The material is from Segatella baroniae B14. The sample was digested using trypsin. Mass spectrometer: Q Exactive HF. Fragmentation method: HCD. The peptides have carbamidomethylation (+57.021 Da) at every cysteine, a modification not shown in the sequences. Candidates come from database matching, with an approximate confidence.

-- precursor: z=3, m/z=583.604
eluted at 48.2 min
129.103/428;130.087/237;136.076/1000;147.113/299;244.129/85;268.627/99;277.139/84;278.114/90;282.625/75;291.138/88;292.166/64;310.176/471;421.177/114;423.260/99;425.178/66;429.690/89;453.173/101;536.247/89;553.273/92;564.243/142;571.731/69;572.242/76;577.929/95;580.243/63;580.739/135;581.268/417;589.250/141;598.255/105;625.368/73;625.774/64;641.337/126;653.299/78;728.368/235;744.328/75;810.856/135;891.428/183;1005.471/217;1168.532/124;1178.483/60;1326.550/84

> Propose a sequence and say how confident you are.
KDEAHYNYSSMIYK - 99%

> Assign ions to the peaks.
imm Y (136.08) | y2 (310.18) | y1-H2O (129.10) | b5 (581.27) | y1 (147.11) | y1-NH3 (130.09) | y6 (728.37) | y8 (1005.47) | y7 (891.43) | b5-NH3 (564.24) | b10-H2O++ (589.25) | y13++ (810.86) | y5 (641.34) | y9 (1168.53) | b7-NH3++ (421.18) | b10++ (598.26) | internal DEAH (453.17) | y3 (423.26) | precursor-NH3+++ (577.93) | a5 (553.27) | internal YN (278.11) | b7++ (429.69) | b5++ (291.14) | b2 (244.13) | b11 (1326.55) | y10++ (653.30) | b5-NH3++ (282.63) | b6 (744.33) | y2-H2O (292.17) | b10-NH3 (1178.48)

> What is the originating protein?
Tetratricopeptide repeat domain protein (PBR_2596, D8DYV1), residues 289 to 302.

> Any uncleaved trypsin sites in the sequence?
1 missed, following K1.